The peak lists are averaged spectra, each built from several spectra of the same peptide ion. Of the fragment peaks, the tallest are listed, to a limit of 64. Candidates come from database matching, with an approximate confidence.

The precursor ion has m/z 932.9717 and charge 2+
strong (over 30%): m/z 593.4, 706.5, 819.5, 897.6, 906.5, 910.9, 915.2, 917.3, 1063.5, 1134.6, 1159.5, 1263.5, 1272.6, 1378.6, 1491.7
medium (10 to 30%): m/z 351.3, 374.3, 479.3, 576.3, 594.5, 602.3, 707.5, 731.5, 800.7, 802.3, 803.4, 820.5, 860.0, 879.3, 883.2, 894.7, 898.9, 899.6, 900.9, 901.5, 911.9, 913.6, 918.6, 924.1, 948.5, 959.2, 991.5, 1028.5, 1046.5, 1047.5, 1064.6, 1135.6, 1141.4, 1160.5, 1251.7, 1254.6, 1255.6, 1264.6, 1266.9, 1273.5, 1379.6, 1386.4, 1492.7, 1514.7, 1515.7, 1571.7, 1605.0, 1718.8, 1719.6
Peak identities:
mz,ion
351.3,y3 +GFK
479.3,y4 +Q
593.4,y5 +N
706.5,y6 +L
819.5,y7 +L
948.5,y8 +E
1063.5,y9 +D
1134.6,y10 +A
1263.5,y11 +E
1378.6,y12 +D
1491.7,y13 +L
1605.0,y14 +I
374.3,b3 +M(ox)LI
602.3,b5 +LD
731.5,b6 +E
802.3,b7 +A
917.3,b8 +D
1046.5,b9 +E
1159.5,b10 +L
1272.6,b11 +L
1514.7,b13 +NQ
1571.7,b14 +G
1718.8,b15 +F
576.3,y5-NH3
1028.5,b9-H2O
1141.4,b10-H2O
1254.6,b11-H2O
924.1,prec-H2O++
594.5,y5 13C
707.5,y6 13C
803.4,b7 13C
820.5,y7 13C
1047.5,b9 13C
1064.6,y9 13C
1135.6,y10 13C
1160.5,b10 13C
1255.6,b11-H2O 13C
1264.6,y11 13C
1273.5,b11 13C
1379.6,y12 13C
1492.7,y13 13C
1515.7,b13 13C
Peptide matches:
1. M(ox)LILDEADELLNQGFK | 99%
Chemical formula: C82H133N19O28S | Monoisotopic mass: 1863.9288 Da | Backbone bonds with an ion: 14 of 15 | Source protein: ATP-dependent RNA helicase fal1 (tif412, Q10055) | Order not shown by the fragments: M1-L2

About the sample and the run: Organism of origin: Schizosaccharomyces pombe. Acquired with CID fragmentation. Fragment tolerance: 0.5 m/z.